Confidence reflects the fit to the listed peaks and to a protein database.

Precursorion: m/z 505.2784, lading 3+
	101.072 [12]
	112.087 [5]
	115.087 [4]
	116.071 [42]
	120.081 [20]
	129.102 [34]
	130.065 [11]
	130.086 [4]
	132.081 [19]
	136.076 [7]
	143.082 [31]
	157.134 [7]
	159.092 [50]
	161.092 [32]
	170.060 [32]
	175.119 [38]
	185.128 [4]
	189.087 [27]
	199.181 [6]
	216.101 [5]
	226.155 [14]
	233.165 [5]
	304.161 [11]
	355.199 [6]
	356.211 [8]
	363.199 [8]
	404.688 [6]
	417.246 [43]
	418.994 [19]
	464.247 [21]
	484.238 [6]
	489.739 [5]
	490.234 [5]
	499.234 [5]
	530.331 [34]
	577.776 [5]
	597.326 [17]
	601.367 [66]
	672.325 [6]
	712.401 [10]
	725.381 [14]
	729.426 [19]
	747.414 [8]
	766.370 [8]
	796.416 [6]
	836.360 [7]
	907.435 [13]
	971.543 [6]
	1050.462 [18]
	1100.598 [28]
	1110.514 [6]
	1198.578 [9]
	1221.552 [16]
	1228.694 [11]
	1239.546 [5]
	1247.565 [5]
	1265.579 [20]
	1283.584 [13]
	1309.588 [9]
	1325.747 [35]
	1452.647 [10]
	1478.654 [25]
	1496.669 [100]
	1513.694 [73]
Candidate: STPKEELQALLER, 99%
Modified residues: none; Elemental formula: C65H112N18O23; Calculated monoisotopic mass: 1512.8148 Da; Mass error: -0.9 ppm; Share of listed intensity explained: 38%; Bond coverage: 11 of 12; Precursor neutral mass: 1512.813 Da; Order not shown by the fragments: S1-T2
Annotation:
mz,ion
101.072,imm(Q)
112.087,imm(R-NH3)
161.092,a2+
175.119,y1+
189.087,b2+
304.161,y2+
355.199,internal PKE
356.211,y6-H2O++
417.246,y3+
484.238,b9-NH3++
530.331,y4+
597.326,b11-NH3++
601.367,y5+
672.325,b6+
712.401,y6-NH3+
725.381,internal PKEELQ
729.426,y6+
971.543,y8+
1100.598,y9+
1228.694,y10+
1325.747,y11+

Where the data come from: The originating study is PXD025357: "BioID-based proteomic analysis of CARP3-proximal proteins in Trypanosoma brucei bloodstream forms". The biological material was derived from Trypanosoma brucei. BioID streptavidin enrichment; short SDS-PAGE single band, reduction, alkylation, in-gel trypsin digest; nanoLC C18 108 min gradient on Q Exactive, positive mode, top-12 data-dependent HCD. Sample details: material: cells; time: bloodstream form. Digestion was done with trypsin. Analysis was carried out on Q Exactive. The software merged each recognised isotope cluster into one peak at charge 1.